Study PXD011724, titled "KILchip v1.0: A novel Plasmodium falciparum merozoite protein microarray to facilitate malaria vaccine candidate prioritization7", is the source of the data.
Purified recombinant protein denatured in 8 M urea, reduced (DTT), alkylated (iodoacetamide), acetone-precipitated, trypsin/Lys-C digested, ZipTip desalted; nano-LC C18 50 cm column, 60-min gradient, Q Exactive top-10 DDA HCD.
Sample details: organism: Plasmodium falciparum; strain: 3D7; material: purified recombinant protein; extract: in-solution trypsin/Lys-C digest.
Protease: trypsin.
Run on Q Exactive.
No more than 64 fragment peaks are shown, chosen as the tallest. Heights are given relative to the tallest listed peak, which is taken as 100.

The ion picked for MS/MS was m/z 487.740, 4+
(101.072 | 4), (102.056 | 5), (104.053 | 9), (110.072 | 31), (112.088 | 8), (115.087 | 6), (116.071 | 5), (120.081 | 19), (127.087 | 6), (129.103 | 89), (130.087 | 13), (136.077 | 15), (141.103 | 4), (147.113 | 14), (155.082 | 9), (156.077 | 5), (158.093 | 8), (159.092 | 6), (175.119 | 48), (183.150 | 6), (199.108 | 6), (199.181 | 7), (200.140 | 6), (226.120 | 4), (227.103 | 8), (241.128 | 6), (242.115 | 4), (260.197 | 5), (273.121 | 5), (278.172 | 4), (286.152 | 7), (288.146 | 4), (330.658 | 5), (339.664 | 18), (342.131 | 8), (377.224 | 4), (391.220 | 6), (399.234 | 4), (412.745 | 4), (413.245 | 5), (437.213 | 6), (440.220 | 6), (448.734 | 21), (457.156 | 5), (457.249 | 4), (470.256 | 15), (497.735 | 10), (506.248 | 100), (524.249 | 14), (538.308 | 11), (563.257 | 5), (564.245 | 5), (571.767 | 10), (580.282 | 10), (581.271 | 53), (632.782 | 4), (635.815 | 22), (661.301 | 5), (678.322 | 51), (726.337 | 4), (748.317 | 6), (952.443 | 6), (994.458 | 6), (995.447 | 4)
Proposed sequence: RELRPEDDMKPGSFDR
Reliability: 99%
PTMs: none
Molecular formula: C81H130N26O28S
Bonds covered: 12 of 15
Observed mass: 1946.931 Da
Residues the ladder does not order: R1-E2, P5-E6, F14-D15
Interpreted peaks:
- Imm-E, 102.06
- Imm-M, 104.05
- Imm-R-NH3, 112.09
- Imm-F, 120.08
- int PG-CO, 127.09
- int PG, 155.08
- y1-NH3, 158.09
- y1, 175.12
- int PE-CO, 199.11
- int PE, 227.10
- int PGS, 242.12
- y2-NH3, 273.12
- b4 2+, 278.17
- b2, 286.15
- y6-H2O 2+, 330.66
- y6 2+, 339.66
- int PED, 342.13
- b6 2+, 391.22
- b3, 399.23
- y3, 437.21
- b7-NH3 2+, 440.22
- b7 2+, 448.73
- int PEDD, 457.16
- b8-NH3 2+, 497.74
- b8 2+, 506.25
- y4, 524.25
- b4-NH3, 538.31
- y5-H2O, 563.26
- y5-NH3, 564.25
- b9 2+, 571.77
- y5, 581.27
- b10 2+, 635.82
- y6-NH3, 661.30
- y6, 678.32
- b8-NH3, 994.46